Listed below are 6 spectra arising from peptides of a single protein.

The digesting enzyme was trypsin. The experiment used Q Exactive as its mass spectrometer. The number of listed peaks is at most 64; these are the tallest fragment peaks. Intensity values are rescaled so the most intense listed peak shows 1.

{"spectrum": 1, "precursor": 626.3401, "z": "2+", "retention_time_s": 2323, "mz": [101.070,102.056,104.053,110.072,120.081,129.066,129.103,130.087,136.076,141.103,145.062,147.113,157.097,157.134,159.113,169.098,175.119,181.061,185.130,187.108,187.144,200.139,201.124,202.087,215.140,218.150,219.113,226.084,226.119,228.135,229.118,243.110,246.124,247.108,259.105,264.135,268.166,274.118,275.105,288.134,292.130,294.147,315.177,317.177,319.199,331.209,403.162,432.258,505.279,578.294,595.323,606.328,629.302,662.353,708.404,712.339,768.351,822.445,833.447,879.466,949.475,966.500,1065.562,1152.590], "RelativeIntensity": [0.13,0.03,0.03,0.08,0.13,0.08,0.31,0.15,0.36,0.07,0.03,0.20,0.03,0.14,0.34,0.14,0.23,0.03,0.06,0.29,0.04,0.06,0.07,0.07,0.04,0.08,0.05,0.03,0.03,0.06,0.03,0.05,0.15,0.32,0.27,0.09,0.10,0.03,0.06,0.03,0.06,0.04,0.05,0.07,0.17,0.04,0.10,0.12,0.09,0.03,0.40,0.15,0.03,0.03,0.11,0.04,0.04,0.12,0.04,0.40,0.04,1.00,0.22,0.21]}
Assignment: VSVSGNIYTGVR
Match confidence: 99%
Ion assignments: internal GV-CO at 129.103, imm. Y at 136.076, internal SG at 145.062, internal GV at 157.097, a_2 at 159.113, b_2-H2O at 169.098, y_1 at 175.119, b_2 at 187.108, internal NI-CO at 200.139, internal NI at 228.135, internal SGN at 259.105, b_3-H2O at 268.166, y_3 at 331.209, y_4 at 432.258, y_5-NH3 at 578.294, y_5 at 595.323, y_6 at 708.404, y_7 at 822.445, y_8 at 879.466, y_9-NH3 at 949.475, y_9 at 966.500, y_10 at 1065.562, y_11 at 1152.590
Another precursor seems to contribute: QYQNITWTAK [z=2] - y_1 at 147.113, y_2 at 218.150, b_2 at 292.130, y_3 at 319.199, y_4 at 505.279, y_5 at 606.328, y_7 at 833.447

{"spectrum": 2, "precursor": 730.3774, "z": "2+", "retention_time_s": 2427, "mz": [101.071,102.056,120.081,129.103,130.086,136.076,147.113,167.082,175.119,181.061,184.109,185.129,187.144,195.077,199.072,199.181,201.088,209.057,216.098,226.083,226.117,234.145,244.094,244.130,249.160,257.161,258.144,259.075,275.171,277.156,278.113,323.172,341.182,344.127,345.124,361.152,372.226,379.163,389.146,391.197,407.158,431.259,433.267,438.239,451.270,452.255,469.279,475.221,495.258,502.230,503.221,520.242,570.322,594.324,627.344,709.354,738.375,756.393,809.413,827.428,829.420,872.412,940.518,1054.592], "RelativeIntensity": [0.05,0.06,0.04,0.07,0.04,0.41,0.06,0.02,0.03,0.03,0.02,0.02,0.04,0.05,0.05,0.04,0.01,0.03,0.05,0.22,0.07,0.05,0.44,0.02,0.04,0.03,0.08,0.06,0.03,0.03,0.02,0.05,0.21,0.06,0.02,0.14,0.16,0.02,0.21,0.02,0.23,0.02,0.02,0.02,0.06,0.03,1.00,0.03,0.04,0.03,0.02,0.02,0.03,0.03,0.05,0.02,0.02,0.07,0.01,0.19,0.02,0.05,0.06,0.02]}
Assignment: ENYLIAEGTPPQK
Match confidence: 99%
Ion assignments: imm. Q at 101.071, a_1 at 102.056, y_1-H2O at 129.103, y_1-NH3 at 130.086, imm. Y at 136.076, y_1 at 147.113, internal IA at 185.129, internal AE at 201.088, a_2 at 216.098, b_2-H2O at 226.083, internal PQ at 226.117, b_2 at 244.094, internal YL-CO at 249.160, y_2-H2O at 257.161, y_2-NH3 at 258.144, y_2 at 275.171, internal YL at 277.156, internal NY at 278.113, internal PPQ at 323.172, y_3 at 372.226, a_3 at 379.163, b_3-H2O at 389.146, internal NYL at 391.197, b_3 at 407.158, y_4-H2O at 451.270, y_4-NH3 at 452.255, y_4 at 469.279, b_4-H2O at 502.230, b_4-NH3 at 503.221, b_4 at 520.242, y_5 at 570.322, y_6 at 627.344, y_7-H2O at 738.375, y_7 at 756.393, y_8-H2O at 809.413, y_8 at 827.428, b_8-H2O at 872.412, y_9 at 940.518
Another precursor seems to contribute: QM[Oxidation]SQVYDVGGFSK [z=2] - y_2 at 234.145, y_4 at 438.239, y_5 at 495.258, y_6 at 594.324, y_7 at 709.354

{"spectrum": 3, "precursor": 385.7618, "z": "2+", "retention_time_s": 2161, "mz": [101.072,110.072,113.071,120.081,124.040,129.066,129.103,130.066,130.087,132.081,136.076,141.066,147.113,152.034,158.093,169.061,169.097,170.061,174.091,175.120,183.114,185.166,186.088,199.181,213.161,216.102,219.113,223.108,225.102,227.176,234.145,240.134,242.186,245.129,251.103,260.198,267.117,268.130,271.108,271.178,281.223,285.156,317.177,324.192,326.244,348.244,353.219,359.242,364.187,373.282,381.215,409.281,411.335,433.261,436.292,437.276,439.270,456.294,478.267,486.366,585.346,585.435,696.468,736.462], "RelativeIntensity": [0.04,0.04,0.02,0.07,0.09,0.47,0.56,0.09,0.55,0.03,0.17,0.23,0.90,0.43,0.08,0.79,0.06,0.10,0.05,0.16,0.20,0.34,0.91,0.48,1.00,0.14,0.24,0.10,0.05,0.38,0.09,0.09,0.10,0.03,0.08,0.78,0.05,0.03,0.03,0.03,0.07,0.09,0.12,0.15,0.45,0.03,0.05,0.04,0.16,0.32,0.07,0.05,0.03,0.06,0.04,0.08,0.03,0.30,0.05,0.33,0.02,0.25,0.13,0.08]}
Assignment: GQVLLIK
Match confidence: 99%
Ion assignments: imm. Q at 101.072, y_1-H2O at 129.103, y_1-NH3 at 130.087, y_1 at 147.113, a_2 at 158.093, b_2-NH3 at 169.061, b_2 at 186.088, y_2-H2O at 242.186, y_2 at 260.198, b_3-NH3 at 268.130, b_3 at 285.156, internal VLL at 326.244, y_3 at 373.282, b_4-NH3 at 381.215, y_4 at 486.366, y_5 at 585.435, y_6-NH3 at 696.468

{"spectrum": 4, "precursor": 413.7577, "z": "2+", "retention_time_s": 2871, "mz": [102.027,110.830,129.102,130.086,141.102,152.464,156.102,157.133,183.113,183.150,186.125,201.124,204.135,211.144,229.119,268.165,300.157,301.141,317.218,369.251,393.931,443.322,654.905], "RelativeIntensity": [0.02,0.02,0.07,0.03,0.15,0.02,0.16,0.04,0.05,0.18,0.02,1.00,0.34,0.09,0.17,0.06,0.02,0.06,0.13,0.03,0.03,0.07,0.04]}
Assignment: DIAIPLGK
Match confidence: 95%
Ion assignments: y_1-H2O at 129.102, y_1-NH3 at 130.086, internal IP-CO at 183.150, y_2-H2O at 186.125, a_2 at 201.124, y_2 at 204.135, internal IP at 211.144, b_2 at 229.119, internal PLG at 268.165, b_3 at 300.157, y_3 at 317.218

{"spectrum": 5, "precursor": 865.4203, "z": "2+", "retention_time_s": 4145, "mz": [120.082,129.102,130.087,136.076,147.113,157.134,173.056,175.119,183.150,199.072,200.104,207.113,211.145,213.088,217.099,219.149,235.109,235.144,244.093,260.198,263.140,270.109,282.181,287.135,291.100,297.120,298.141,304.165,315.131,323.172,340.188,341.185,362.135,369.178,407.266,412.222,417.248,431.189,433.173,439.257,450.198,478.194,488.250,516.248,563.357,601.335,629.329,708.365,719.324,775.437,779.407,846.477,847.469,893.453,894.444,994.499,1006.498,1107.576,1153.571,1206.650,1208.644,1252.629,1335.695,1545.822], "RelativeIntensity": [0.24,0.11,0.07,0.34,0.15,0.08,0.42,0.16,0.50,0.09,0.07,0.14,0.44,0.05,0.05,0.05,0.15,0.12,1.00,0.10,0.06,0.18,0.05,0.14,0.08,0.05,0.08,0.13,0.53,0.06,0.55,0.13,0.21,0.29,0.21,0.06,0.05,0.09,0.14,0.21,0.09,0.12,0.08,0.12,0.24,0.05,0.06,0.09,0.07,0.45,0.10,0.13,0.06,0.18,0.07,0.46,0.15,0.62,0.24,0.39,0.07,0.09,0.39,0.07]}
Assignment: DGAAYVFC[Carbamidomethyl]APDGVFLK
Match confidence: 99%
Ion assignments: imm. F at 120.082, y_1-H2O at 129.102, y_1-NH3 at 130.087, imm. Y at 136.076, y_1 at 147.113, b_2 at 173.056, internal GAA at 200.104, b_3 at 244.093, y_2 at 260.198, internal PDG at 270.109, a_4 at 287.135, b_4-H2O at 297.120, internal GVF at 304.165, b_4 at 315.131, internal PDGV at 369.178, y_3 at 407.266, internal GVFL at 417.248, a_5 at 450.198, b_5 at 478.194, internal PDGVF at 516.248, y_5 at 563.357, internal PDGVFL at 629.329, y_7 at 775.437, y_8 at 846.477, y_9 at 1006.498, y_10 at 1153.571

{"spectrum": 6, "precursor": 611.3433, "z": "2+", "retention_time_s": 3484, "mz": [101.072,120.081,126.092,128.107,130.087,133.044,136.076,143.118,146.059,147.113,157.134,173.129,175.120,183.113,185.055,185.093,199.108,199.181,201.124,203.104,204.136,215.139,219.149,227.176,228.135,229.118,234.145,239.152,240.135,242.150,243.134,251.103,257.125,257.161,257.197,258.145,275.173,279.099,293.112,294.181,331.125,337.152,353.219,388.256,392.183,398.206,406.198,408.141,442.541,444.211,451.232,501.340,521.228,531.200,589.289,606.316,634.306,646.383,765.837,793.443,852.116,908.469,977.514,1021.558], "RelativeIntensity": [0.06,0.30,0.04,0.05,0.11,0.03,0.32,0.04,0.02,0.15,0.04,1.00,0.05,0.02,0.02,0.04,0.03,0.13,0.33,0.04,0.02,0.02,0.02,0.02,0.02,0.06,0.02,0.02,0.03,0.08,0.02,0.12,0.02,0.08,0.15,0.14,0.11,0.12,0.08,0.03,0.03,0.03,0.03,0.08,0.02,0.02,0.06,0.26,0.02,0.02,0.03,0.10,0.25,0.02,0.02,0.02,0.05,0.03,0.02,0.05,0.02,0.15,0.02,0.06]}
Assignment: SLIDYEILQK
Match confidence: 99%
Ion assignments: imm. Q at 101.072, y_1-NH3 at 130.087, imm. Y at 136.076, y_1 at 147.113, a_2 at 173.129, b_2-H2O at 183.113, internal LI-CO at 199.181, b_2 at 201.124, internal EI-CO at 215.139, internal LI at 227.176, internal ID at 229.118, internal LQ at 242.150, internal EI at 243.134, internal DY-CO at 251.103, y_2-H2O at 257.161, y_2-NH3 at 258.145, y_2 at 275.173, internal DY at 279.099, internal YE at 293.112, y_3 at 388.256, internal IDY at 392.183, internal YEI at 406.198, internal DYE at 408.141, y_4 at 501.340, internal IDYE at 521.228, y_6 at 793.443, y_7 at 908.469, y_8 at 1021.558

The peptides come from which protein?
RNA-binding protein KhpB N-terminal domain-containing protein (HMPREF9195_00322, A0AA87TH49, Treponema medium).

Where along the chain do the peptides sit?
SLIDYEILQK (47-56), DGAAYVFCAPDGVFLK (105-120), ENYLIAEGTPPQK (239-251), DIAIPLGK (322-329), GQVLLIK (346-352), VSVSGNIYTGVR (596-607).

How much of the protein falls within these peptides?
66 of the 657 residues, or 10%.